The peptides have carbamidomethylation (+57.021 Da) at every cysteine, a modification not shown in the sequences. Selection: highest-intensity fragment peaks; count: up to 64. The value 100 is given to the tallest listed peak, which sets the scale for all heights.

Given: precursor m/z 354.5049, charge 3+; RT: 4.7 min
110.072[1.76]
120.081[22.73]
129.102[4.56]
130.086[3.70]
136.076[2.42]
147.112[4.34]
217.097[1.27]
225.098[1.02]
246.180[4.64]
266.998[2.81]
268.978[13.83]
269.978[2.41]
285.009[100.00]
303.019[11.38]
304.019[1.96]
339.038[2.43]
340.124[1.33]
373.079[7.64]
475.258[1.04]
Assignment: FNQSHSDVK
How sure: probable, 90%
Mods: none
Elemental formula: C45H68N14O16
Theoretical neutral mass: 1060.4938 Da
Intensity explained: 22%
Cleavages seen: 2 of 8
Marked peaks:
m/z 147.112: y1 +K
m/z 246.180: y2 +V
m/z 129.102: y1-H2O
m/z 130.086: y1-NH3
m/z 110.072: immonium H
m/z 120.081: immonium F

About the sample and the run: Digestion: trypsin. Mass spectrometer Q Exactive, fragmentation HCD.